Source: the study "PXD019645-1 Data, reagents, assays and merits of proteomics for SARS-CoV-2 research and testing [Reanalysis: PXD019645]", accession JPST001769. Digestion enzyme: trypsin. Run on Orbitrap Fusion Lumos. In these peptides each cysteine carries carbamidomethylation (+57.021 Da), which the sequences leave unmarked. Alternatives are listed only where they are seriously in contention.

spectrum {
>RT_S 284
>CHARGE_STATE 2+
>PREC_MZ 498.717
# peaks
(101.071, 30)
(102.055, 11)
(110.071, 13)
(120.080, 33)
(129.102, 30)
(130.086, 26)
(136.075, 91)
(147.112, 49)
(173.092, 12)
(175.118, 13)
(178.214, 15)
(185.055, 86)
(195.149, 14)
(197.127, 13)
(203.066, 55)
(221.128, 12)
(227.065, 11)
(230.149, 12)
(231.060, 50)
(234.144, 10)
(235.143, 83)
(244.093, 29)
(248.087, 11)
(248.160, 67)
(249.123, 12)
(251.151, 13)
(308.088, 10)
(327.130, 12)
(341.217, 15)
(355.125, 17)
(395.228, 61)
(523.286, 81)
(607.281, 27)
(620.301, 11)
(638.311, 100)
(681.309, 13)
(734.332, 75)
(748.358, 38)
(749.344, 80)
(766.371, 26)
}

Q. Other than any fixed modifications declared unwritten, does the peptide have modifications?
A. No, none.

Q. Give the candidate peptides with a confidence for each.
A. DDQDGAFTK (confidence 99%)

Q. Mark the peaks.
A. [(101.07, "Q immonium"), (120.08, "F immonium"), (129.10, "y1-H2O"), (130.09, "y1-NH3"), (147.11, "y1"), (203.07, "a2"), (221.13, "internal FT-CO"), (230.15, "y2-H2O"), (231.06, "b2"), (244.09, "internal DQ"), (248.16, "y2"), (249.12, "internal FT"), (395.23, "y3"), (523.29, "y5"), (620.30, "y6-H2O"), (638.31, "y6"), (748.36, "y7-H2O"), (749.34, "y7-NH3"), (766.37, "y7")]

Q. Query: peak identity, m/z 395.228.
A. At m/z 395.228: y3, corresponding to the last 3 residues (FTK), charge 1+.

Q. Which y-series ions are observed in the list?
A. y1, y2, y3, y5, y6 and y7.